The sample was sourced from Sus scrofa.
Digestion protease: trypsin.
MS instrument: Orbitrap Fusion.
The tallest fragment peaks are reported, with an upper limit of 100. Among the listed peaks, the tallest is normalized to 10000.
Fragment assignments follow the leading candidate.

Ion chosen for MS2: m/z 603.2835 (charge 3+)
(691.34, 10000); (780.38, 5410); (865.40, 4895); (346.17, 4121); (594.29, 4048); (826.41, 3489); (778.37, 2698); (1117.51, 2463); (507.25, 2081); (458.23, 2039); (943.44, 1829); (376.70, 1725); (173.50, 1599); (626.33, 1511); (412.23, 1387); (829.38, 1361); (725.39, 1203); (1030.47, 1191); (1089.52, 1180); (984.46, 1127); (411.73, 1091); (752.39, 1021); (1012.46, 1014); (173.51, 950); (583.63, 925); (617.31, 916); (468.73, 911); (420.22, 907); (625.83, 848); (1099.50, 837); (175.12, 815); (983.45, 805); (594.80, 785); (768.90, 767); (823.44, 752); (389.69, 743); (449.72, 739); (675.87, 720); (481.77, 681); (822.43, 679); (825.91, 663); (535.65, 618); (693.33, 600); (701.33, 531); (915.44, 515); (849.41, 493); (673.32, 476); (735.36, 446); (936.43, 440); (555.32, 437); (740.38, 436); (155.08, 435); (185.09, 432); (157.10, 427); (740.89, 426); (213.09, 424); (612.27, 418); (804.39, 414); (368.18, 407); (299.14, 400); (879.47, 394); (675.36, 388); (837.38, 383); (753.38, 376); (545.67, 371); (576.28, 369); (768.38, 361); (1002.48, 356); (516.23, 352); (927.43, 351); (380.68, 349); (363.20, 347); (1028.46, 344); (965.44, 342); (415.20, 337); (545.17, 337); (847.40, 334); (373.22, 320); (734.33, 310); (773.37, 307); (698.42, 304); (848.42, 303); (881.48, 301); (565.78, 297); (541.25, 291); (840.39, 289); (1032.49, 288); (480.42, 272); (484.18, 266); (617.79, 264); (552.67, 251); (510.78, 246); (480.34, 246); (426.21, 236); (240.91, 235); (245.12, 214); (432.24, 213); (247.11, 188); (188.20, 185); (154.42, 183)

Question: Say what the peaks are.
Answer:
m/z 175.12: y1
m/z 363.20: y3
m/z 420.22: y4
m/z 507.25: y5
m/z 594.29: y6
m/z 691.34: y7
m/z 346.17: y7^2
m/z 778.37: y8
m/z 389.69: y8^2
m/z 865.40: y9
m/z 1028.46: y10
m/z 840.39: y15^2
m/z 432.24: b4
m/z 617.31: b6
m/z 780.38: b7
m/z 943.44: b8
m/z 1030.47: b9
m/z 1117.51: b10
m/z 245.12: y5-18^2
m/z 576.28: y6-18
m/z 673.32: y7-18
m/z 380.68: y8-18^2
m/z 847.40: y9-18
m/z 1012.46: b9-18
m/z 1099.50: b10-18
m/z 752.39: a7
m/z 1002.48: a9
m/z 1089.52: a10
m/z 157.10: internal-SP-28
m/z 185.09: internal-SP

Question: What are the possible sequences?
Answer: AGFRANYYSSPSSGSTR
Reliability: very strong

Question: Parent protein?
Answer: Scavenger receptor cysteine-rich domain-containing protein DMBT1 (DMBT1, Q4A3R3), residues 852 to 868 (not unique: other genes encoding it, 10).

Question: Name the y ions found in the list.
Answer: y1, y3, y4, y5, y6, y7, y8, y9, y10 and y15.